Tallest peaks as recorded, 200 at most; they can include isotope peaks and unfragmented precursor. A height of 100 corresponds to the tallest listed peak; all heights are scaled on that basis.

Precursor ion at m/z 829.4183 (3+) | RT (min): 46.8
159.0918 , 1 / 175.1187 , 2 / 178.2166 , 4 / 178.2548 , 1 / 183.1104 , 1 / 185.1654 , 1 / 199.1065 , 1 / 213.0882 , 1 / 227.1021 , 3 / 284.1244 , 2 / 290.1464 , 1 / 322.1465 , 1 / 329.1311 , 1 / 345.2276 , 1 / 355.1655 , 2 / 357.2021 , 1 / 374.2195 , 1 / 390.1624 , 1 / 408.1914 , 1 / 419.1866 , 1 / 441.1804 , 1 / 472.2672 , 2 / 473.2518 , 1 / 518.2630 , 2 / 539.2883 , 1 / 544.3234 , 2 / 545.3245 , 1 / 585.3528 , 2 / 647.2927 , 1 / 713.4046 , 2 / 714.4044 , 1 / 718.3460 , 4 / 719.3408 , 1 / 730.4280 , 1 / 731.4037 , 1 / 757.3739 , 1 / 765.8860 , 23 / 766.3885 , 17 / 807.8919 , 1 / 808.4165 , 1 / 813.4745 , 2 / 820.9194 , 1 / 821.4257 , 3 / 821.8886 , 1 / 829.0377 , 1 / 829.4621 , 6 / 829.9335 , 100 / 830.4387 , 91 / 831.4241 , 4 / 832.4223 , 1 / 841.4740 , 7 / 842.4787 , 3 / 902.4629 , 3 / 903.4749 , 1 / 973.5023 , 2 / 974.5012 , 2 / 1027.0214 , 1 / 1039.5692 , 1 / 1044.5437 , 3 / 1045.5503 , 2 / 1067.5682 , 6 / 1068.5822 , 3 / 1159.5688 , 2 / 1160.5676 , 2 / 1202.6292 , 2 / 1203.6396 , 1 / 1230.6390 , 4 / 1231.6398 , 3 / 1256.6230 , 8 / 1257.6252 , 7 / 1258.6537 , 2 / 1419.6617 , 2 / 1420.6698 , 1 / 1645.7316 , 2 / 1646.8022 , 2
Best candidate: RFPALQQPEYPDAAALAEVEDR (99%)
Formula: C110H168N30O36
Error: +3.7 ppm
Intensity explained: 26%
Backbone bonds with an ion: 17 of 21
From protein: Uncharacterized protein (I4F81_001923, A0ACC3BP99)
Protein positions: 61-82
Assigned peaks: y1 175.1187, y2 290.1464, y3 419.1866, y4 518.2630, y5 647.2927, y6 718.3460, y7 831.4241, y8 902.4629, y9 973.5023, y10 1044.5437, y11 1159.5688, y12 1256.6230, y13 1419.6617, b4 472.2672, b5 585.3528, b6 713.4046, b6^2 357.2021, b7 841.4740, b9 1067.5682, b10 1230.6390, b13^2 757.3739, a7 813.4745, a9 1039.5692, a10 1202.6292, internal PE-CO 199.1065, internal PD 213.0882, internal PE 227.1021, internal PDA 284.1244, internal QPE 355.1655, internal PDAAAL 539.2883, b6+i 714.4044, y7+i 832.4223, b7+i 842.4787, y9+i 974.5012, y10+i 1045.5503, y11+i 1160.5676, a10+i 1203.6396, b10+i 1231.6398, y12+i 1257.6252, y13+i 1420.6698

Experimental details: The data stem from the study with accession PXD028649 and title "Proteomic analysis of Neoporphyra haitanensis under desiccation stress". The sample was prepared from Pyropia haitanensis. Experimental condition: material: thalli; treatment: desiccation to 5% relative water content. The sample was digested using trypsin. Note that the data were acquired on Orbitrap Fusion Lumos with HCD fragmentation.